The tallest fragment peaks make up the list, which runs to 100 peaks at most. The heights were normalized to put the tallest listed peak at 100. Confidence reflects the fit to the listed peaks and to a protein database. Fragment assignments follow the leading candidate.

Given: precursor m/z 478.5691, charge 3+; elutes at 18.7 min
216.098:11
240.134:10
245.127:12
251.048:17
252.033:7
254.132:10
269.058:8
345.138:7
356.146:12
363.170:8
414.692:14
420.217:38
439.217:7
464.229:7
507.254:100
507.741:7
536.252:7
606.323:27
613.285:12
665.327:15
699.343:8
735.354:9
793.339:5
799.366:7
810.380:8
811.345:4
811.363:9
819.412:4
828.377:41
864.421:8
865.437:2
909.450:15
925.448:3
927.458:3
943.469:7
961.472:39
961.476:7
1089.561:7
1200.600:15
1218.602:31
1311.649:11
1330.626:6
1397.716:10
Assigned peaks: 420.217 y4, 507.254 y5 +S, 254.132 y5^2+, 606.323 y6 +V, 735.354 y7 +E, 864.421 y8 +E, 961.472 y9 +P, 1089.561 y10 +K, 1218.602 y11 +E, 216.098 b2 +SQ, 345.138 b3 +E, 699.343 b6 +KPE, 828.377 b7 +E, 414.692 b7^2+, 927.458 b8 +V, 464.229 b8^2+, 507.741 b9^2+ +S, 536.252 b10^2+ +G, 245.127 y2-NH3, 1200.600 y11-H2O, 665.327 y12-NH3^2+, 811.345 b7-NH3, 356.146 int. PEE
Likeliest peptide: SQEKPEEVSGTSR
Conf.: 99%
Other contenders: none found
Molecular formula: C57H96N18O25; Calculated mass: 1432.6794 Da; Explained intensity: 73%; Backbone bonds with an ion: 9 of 12; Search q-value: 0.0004; Neutral mass: 1432.685 Da

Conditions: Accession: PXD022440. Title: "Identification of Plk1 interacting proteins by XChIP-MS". Material from Xenopus laevis was analysed. Sample details: material: chromatin immunoprecipitate from sperm nuclei replicated in egg extract; extract: formaldehyde cross-linked chromatin immunoprecipitation, in-gel tryptic digest. Proteins were cut into peptides with trypsin. The instrument used was TripleTOF 4600.